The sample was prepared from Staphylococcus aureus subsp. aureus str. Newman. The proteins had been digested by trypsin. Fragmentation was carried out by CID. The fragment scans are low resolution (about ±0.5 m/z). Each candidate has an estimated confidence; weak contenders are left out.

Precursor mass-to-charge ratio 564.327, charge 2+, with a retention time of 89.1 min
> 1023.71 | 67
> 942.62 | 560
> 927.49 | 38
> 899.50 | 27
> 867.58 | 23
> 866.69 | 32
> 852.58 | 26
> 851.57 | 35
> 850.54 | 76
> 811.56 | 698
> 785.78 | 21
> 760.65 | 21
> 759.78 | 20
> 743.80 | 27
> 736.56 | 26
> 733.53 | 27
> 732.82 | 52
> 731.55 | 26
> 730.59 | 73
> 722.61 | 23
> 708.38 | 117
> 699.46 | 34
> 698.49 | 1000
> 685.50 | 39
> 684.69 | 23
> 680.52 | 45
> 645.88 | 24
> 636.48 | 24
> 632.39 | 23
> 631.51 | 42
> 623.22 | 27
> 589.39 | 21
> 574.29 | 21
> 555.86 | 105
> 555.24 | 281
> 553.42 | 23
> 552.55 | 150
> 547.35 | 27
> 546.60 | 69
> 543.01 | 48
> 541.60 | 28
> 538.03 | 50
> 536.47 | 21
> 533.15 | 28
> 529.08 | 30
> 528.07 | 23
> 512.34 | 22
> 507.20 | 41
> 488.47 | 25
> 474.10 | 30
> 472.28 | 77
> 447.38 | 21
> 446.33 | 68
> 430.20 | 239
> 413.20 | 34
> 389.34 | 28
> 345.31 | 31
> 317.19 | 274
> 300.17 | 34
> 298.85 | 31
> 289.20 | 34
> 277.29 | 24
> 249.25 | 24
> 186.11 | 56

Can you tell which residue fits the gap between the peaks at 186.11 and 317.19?
Taking the difference yields 131.08, in agreement with methionine (M), residue mass 131.04.

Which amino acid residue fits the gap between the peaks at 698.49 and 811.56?
The two peaks differ by 113.07; this matches leucine or isoleucine (L/I), residue mass 113.08.

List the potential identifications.
NAMLPIVLEK, firm

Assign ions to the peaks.
186.11 (b2), 289.20 (a3), 300.17 (b3-17), 317.19 (b3), 389.34 (y3), 413.20 (b4-17), 430.20 (b4), 488.47 (y4), 555.24 (precursor-18(2+)), 680.52 (y6-18), 698.49 (y6), 699.46 (y6 13C), 811.56 (y7), 852.58 (b8), 942.62 (y8)

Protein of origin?
3-isopropylmalate dehydratase small subunit (leuD, A6QIQ6), residues 117 to 126.

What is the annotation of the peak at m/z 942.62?
Peak m/z 942.62 -> y8: the last 8 residues (MLPIVLEK), charge 1+.

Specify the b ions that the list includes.
b2, b3, b4 and b8.

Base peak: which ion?
Peak m/z 698.49 -> y6: the last 6 residues (PIVLEK), charge 1+.